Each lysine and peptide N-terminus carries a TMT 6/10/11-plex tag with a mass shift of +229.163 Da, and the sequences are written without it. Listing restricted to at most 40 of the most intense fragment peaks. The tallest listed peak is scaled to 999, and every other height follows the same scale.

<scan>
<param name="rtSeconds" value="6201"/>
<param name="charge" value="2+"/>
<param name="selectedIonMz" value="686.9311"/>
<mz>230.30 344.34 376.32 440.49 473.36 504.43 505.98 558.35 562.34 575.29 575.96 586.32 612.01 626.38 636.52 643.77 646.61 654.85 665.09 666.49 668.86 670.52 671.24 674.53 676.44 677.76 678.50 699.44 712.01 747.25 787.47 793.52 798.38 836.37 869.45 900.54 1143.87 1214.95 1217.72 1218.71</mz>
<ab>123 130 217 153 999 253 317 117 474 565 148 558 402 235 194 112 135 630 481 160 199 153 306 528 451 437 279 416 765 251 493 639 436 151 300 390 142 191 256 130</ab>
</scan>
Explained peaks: 376.32 = y1 | 504.43 = y2 | 575.29 = y3 | 674.53 = y4 | 787.47 = y5 | 900.54 = y6 | 344.34 = b1 | 473.36 = b2 | 586.32 = b3 | 699.44 = b4 | 798.38 = b5 | 869.45 = b6 | 558.35 = a3 or y3-NH3 | 677.76 = p-H2O^2
Possible identities:
1) NELIVAQK (prob. 99%)
Modifications: only the fixed ones
Molecular formula: C56[13C]8H111N13[15N]2O17
Precursor mass error: -1.1 ppm
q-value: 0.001
Measured neutral mass: 1371.848 Da

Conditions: Digestion protease: trypsin. The instrument was Orbitrap Fusion Lumos, and the fragmentation method was CID. Fragments were measured at unit resolution, so match them within 0.5 m/z.